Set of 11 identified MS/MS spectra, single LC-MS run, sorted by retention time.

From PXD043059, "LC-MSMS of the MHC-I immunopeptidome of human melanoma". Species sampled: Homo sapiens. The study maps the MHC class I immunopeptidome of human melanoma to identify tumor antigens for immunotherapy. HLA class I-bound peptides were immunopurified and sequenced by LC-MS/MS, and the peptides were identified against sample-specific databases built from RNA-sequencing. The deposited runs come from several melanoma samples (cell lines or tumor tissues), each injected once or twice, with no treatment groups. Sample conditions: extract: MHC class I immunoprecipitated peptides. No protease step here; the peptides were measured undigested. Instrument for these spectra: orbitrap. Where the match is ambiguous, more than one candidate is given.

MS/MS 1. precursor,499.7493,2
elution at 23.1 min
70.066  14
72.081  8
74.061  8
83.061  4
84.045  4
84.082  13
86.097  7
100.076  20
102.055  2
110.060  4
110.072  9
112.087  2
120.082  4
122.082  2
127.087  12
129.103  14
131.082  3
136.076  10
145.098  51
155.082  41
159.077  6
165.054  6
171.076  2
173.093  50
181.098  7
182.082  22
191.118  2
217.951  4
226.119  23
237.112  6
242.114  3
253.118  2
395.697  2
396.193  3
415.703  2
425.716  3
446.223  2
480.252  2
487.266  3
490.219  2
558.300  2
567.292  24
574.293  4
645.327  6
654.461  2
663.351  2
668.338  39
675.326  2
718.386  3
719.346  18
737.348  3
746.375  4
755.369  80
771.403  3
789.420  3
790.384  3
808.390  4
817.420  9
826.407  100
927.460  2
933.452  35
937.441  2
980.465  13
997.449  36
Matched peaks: {"182.082": "y1 +Y", "253.118": "y2 +A", "480.252": "y4 +RA", "567.292": "y5 +S", "668.338": "y6 +T", "755.369": "y7 +S", "826.407": "y8 +A", "927.460": "y9 +T", "173.093": "b2 +AT", "746.375": "b8", "817.420": "b9 +A", "808.390": "y8-H2O", "155.082": "b2-H2O", "226.119": "b3-H2O", "145.098": "a2", "718.386": "a8", "789.420": "a9", "131.082": "internal AS-CO", "159.077": "internal AS", "74.061": "imm(T)", "112.087": "imm(R-NH3)", "136.076": "imm(Y)"}
Shortlist: {"ATASTSRAAY": 0.99}

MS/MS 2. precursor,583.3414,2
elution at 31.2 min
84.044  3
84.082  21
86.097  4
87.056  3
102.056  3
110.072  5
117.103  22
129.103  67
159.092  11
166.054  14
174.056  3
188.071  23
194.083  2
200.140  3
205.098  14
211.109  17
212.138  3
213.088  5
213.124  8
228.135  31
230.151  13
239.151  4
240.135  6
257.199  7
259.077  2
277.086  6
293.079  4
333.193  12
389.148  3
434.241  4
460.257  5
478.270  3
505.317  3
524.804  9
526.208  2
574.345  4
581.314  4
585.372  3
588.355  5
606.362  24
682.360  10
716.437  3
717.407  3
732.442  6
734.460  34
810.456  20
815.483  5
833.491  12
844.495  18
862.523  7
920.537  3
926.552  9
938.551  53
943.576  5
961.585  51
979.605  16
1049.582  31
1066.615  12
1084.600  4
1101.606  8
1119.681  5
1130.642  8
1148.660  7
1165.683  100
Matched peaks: {"205.098": "y1 +W", "333.193": "y2 +K", "434.241": "y3 +T", "581.314": "y4 +F", "682.360": "y5 +T", "810.456": "y6 +K", "938.551": "y7 +K", "1066.615": "y8 +Q", "228.135": "b2 +VQ", "585.372": "b5 +KKT", "732.442": "b6 +F", "833.491": "b7 +T", "961.585": "b8 +K", "920.537": "y7-H2O", "1049.582": "y8-NH3", "524.804": "y8-H2O^2+", "211.109": "b2-NH3", "815.483": "b7-H2O", "943.576": "b8-H2O", "200.140": "a2", "574.345": "precursor-H2O^2+", "1165.683": "precursor", "478.270": "internal KTFT", "505.317": "internal KKTF", "84.044": "imm(Q-NH3)", "84.082": "imm(K-NH3)", "159.092": "imm(W)"}
Shortlist: {"VQKKTFTKW": 0.99}

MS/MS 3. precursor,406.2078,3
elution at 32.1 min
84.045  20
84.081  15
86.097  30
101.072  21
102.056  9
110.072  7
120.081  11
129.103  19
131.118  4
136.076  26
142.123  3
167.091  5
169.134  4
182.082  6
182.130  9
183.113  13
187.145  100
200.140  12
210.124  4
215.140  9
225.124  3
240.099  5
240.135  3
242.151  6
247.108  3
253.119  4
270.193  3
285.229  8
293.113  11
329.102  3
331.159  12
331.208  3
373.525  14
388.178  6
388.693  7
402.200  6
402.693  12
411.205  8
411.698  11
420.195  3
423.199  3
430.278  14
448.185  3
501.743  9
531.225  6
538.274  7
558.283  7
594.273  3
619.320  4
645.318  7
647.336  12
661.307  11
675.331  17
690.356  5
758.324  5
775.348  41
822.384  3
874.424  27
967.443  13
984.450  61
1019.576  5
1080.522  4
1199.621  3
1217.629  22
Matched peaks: {"182.082": "y1 +Y", "448.185": "y3 +HE", "661.307": "y5 +GR", "331.159": "y5^2+", "775.348": "y6 +N", "388.178": "y6^2+", "874.424": "y7 +V", "501.743": "y8^2+ +Q", "558.283": "y9^2+ +L", "215.140": "b2 +TL", "293.113": "y2-H2O", "758.324": "y6-NH3", "187.145": "a2", "242.151": "internal LQ", "84.045": "imm(E-H2O)", "86.097": "imm(L/I)", "101.072": "imm(Q)", "102.056": "imm(E)", "110.072": "imm(H)", "136.076": "imm(Y)"}
Shortlist: {"TLQVNGRHEY": 0.99}

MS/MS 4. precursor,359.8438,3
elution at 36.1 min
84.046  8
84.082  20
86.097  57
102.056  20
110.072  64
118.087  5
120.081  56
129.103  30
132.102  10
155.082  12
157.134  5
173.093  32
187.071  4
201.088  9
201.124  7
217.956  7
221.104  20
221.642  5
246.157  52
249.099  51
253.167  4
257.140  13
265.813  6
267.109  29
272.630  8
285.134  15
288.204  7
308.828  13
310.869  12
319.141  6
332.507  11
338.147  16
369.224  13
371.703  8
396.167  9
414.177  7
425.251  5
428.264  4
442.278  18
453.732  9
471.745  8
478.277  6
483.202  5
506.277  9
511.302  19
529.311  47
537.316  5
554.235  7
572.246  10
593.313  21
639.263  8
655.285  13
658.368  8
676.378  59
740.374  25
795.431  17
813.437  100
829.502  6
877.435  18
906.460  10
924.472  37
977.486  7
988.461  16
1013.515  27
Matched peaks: {"246.157": "y2 +RA", "506.277": "y4 +M(+15.99)I", "593.313": "y5 +S", "740.374": "y6 +F", "877.435": "y7 +H", "201.088": "b2 +AE", "338.147": "b3 +H", "572.246": "b5 +FS", "988.461": "b8 +M(+15.99)IR", "442.278": "y4-CH4SO", "529.311": "y5-CH4SO", "676.378": "y6-CH4SO", "813.437": "y7-CH4SO", "554.235": "b5-H2O", "655.285": "b6-CH4SO", "924.472": "b8-CH4SO", "173.093": "a2", "396.167": "internal EHF-H2O", "414.177": "internal EHF", "84.046": "imm(E-H2O)", "86.097": "imm(L/I)", "102.056": "imm(E)", "110.072": "imm(H)", "120.081": "imm(F)"}
Shortlist: {"AEHFSM(+15.99)IRA": 0.99}

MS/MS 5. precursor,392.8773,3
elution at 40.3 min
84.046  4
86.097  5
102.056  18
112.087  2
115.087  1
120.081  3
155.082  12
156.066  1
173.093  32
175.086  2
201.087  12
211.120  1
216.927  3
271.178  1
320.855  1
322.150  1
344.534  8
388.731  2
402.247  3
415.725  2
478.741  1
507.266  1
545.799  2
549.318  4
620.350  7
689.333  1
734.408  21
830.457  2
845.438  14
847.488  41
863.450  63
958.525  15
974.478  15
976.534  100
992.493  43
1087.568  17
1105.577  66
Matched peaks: {"402.247": "y3 +NRI", "549.318": "y4 +F", "620.350": "y5 +A", "388.731": "y6^2+ +R", "847.488": "y7 +A", "976.534": "y8 +E", "1105.577": "y9 +E", "201.087": "b2 +AE", "271.178": "y2-NH3", "830.457": "y7-NH3", "958.525": "y8-H2O", "1087.568": "y9-H2O", "173.093": "a2", "84.046": "imm(E-H2O)", "86.097": "imm(L/I)", "102.056": "imm(E)", "112.087": "imm(R-NH3)", "120.081": "imm(F)"}
Shortlist: {"AEEARAFNRI": 0.99}

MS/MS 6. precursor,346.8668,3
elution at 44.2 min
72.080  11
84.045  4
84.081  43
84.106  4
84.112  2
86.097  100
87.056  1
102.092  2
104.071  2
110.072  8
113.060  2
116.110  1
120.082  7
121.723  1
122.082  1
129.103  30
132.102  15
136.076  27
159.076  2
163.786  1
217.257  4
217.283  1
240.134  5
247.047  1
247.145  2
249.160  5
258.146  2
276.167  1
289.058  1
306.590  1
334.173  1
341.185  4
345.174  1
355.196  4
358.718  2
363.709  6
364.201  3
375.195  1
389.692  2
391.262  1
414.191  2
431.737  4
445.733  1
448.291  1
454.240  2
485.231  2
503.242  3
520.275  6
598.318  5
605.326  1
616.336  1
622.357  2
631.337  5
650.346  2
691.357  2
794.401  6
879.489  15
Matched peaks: {"132.102": "y1 +I", "258.146": "b2 +KE", "345.174": "b3 +S", "503.242": "b5 +SA", "631.337": "b6 +K", "454.240": "b8^2+ +LY", "240.134": "b2-H2O", "414.191": "b4-H2O", "485.231": "b5-H2O", "363.709": "b7-H2O^2+", "364.201": "b7-NH3^2+", "445.733": "b8-NH3^2+", "341.185": "precursor-NH3^3+", "159.076": "internal SA", "84.045": "imm(E-H2O)", "84.081": "imm(K-NH3)", "86.097": "imm(L/I)", "136.076": "imm(Y)"}
Shortlist: {"KESSAKLYI": 0.98}

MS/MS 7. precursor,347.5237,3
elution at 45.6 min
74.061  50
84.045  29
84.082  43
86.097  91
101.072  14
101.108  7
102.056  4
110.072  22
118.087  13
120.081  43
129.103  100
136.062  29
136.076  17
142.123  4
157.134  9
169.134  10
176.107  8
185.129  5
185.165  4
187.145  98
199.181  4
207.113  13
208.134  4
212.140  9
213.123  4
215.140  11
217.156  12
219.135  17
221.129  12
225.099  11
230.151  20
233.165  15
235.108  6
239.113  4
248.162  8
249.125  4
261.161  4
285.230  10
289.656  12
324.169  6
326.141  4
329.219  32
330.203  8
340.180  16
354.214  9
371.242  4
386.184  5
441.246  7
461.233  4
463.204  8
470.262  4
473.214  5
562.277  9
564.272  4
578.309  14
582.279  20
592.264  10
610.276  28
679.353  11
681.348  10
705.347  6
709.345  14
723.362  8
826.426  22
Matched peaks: {"118.087": "y1 +V", "217.156": "y2 +V", "354.214": "y3 +H", "441.246": "y4 +S", "221.129": "y4^2+", "578.309": "y5 +H", "289.656": "y5^2+", "679.353": "y6 +T", "340.180": "y6^2+", "826.426": "y7 +F", "470.262": "y8^2+ +L", "215.140": "b2 +TL", "74.061": "a1", "187.145": "a2", "225.099": "internal HS", "233.165": "internal LF-CO", "239.113": "internal TH", "249.125": "internal FT", "261.161": "internal LF", "324.169": "internal SHV", "386.184": "internal FTH", "463.204": "internal THSH", "473.214": "internal FTHS", "86.097": "imm(L/I)", "110.072": "imm(H)", "120.081": "imm(F)"}
Shortlist: {"TLFTHSHVV": 0.99}

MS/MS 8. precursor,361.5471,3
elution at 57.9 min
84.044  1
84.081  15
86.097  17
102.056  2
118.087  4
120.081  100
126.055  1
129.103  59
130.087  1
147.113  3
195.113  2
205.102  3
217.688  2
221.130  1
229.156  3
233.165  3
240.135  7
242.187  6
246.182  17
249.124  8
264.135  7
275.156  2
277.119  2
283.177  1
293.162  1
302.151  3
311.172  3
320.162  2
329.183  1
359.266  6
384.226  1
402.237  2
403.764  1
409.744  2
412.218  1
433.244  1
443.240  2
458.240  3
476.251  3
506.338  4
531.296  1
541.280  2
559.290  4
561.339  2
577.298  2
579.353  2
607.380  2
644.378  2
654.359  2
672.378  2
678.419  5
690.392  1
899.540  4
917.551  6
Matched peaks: {"118.087": "y1 +V", "246.182": "y2 +K", "359.266": "y3 +I", "506.338": "y4 +F", "607.380": "y5 +T", "678.419": "y6 +A", "403.764": "y7^2+ +K", "277.119": "b2 +FE", "476.251": "b4 +KA", "577.298": "b5 +T", "229.156": "y2-NH3", "917.551": "y8-H2O", "458.240": "b4-H2O", "559.290": "b5-H2O", "249.124": "a2", "242.187": "internal IK", "302.151": "internal ATF-H2O", "311.172": "internal EKA-H2O", "320.162": "internal ATF", "329.183": "internal EKA", "433.244": "internal ATFI", "84.044": "imm(E-H2O)", "84.081": "imm(K-NH3)", "86.097": "imm(L/I)", "102.056": "imm(E)", "120.081": "imm(F)"}
Shortlist: {"FEKATFIKV": 0.99}

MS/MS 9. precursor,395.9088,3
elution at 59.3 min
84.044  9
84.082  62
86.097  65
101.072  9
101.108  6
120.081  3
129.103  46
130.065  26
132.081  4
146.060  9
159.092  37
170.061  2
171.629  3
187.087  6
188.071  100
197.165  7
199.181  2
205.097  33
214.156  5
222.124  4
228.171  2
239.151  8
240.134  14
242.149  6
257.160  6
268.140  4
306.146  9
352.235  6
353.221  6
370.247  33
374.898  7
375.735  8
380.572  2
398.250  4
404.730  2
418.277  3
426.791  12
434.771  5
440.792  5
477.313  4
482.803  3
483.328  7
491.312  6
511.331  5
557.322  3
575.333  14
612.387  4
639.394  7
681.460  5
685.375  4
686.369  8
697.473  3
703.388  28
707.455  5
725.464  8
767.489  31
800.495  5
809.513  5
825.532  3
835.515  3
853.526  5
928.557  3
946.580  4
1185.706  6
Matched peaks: {"205.097": "y1 +W", "306.146": "y2 +T", "575.333": "y4 +RI", "703.388": "y5 +Q", "257.160": "b2 +KQ", "370.247": "b3 +I", "483.328": "b4 +I", "767.489": "b6 +QR", "440.792": "b7^2+ +I", "491.312": "b8^2+ +T", "187.087": "y1-H2O", "557.322": "y4-H2O", "685.375": "y5-H2O", "686.369": "y5-NH3", "239.151": "b2-H2O", "240.134": "b2-NH3", "352.235": "b3-H2O", "353.221": "b3-NH3", "375.735": "b6-NH3^2+", "482.803": "b8-NH3^2+", "101.108": "a1", "1185.706": "precursor", "214.156": "internal QI-CO", "242.149": "internal QI", "398.250": "internal IQR", "84.044": "imm(Q-NH3)", "84.082": "imm(K-NH3)", "86.097": "imm(L/I)", "101.072": "imm(Q)", "159.092": "imm(W)"}
Shortlist: {"KQIIQRITW": 0.99}

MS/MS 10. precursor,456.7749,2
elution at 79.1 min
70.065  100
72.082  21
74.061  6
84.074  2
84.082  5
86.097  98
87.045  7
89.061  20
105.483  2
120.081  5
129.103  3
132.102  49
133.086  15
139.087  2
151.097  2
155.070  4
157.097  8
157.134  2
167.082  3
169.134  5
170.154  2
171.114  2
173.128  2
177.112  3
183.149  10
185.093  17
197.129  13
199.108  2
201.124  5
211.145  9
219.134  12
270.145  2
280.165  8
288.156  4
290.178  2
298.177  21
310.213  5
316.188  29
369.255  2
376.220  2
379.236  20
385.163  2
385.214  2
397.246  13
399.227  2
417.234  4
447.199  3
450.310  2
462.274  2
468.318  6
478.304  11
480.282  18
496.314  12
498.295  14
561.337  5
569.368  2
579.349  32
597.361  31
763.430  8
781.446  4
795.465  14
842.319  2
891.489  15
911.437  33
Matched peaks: {"132.102": "y1 +L", "219.134": "y2 +S", "316.188": "y3 +P", "417.234": "y4 +T", "197.129": "b2 +VP", "310.213": "b3 +I", "397.246": "b4 +S", "496.314": "b5 +V", "597.361": "b6 +T", "781.446": "b8 +PS", "201.124": "y2-H2O", "298.177": "y3-H2O", "399.227": "y4-H2O", "498.295": "y5-H2O", "795.465": "y8-H2O", "379.236": "b4-H2O", "478.304": "b5-H2O", "579.349": "b6-H2O", "763.430": "b8-H2O", "169.134": "a2", "468.318": "a5", "569.368": "a6", "157.097": "internal PS-CO", "167.082": "internal PS-H2O", "171.114": "internal TP-CO", "183.149": "internal PI-CO", "185.093": "internal PS", "199.108": "internal TP", "211.145": "internal PI", "270.145": "internal SVT-H2O", "288.156": "internal SVT", "70.065": "imm(P)", "72.082": "imm(V)", "74.061": "imm(T)", "86.097": "imm(L/I)"}
Shortlist: {"VPISVTPSL": 0.99}

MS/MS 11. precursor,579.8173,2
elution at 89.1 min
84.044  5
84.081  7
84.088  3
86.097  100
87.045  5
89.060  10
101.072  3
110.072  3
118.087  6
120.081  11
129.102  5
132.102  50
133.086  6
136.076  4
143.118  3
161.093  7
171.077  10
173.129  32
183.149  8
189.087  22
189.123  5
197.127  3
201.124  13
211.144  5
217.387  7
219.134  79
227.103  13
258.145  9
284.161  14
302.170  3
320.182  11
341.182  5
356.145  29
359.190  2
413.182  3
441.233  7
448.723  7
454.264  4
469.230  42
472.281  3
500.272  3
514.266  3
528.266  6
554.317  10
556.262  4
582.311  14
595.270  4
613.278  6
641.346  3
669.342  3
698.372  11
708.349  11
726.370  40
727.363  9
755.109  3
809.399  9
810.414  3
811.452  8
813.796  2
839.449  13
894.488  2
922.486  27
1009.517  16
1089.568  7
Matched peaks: {"132.102": "y1 +L", "219.134": "y2 +S", "320.182": "y3 +T", "211.144": "b2 +LP", "469.230": "b4 +EE", "582.311": "b5 +I", "669.342": "b6 +S", "726.370": "b7 +G", "839.449": "b8 +L", "201.124": "y2-H2O", "302.170": "y3-H2O", "472.281": "y5-H2O", "922.486": "b9-H2O", "1009.517": "b10-H2O", "183.149": "a2", "441.233": "a4", "554.317": "a5", "698.372": "a7", "811.452": "a8", "161.093": "internal TS-CO", "171.077": "internal TS-H2O", "189.087": "internal TS", "227.103": "internal PE", "258.145": "internal ISG", "356.145": "internal PEE", "359.190": "internal SGLT", "556.262": "internal PEEIS", "84.044": "imm(E-H2O)", "86.097": "imm(L/I)"}
Shortlist: {"LPEEISGLTSL": 0.99}